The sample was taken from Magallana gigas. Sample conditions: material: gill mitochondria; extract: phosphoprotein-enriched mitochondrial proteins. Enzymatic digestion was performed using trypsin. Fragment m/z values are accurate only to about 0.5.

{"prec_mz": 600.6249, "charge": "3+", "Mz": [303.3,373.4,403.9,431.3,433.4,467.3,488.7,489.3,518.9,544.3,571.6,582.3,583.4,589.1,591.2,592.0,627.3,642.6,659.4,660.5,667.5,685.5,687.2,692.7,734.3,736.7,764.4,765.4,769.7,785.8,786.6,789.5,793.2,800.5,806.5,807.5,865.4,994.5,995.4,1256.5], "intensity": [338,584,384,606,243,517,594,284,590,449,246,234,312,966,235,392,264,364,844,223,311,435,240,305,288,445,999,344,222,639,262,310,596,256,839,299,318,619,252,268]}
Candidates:
1) FGFDPSLTEFDLQQR - 99%
Mods: none; Formula: C82H118N20O26; Precursor error: +0.1 ppm; Matched intensity: 54%; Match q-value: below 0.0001; Observed mass: 1798.853 Da
Labelled peaks: y2 303.3, y3 431.3, y4 544.3, y5 659.4, y6 806.5, y6++ 403.9, y8++ 518.9, y11++ 667.5, b4 467.3, b7 764.4, b8 865.4, b8++ 433.4, b9 994.5, b10++ 571.6, b11 1256.5, b12++ 685.5, y5 iso1 660.5, b7 iso1 765.4, y6 iso1 807.5, b9 iso1 995.4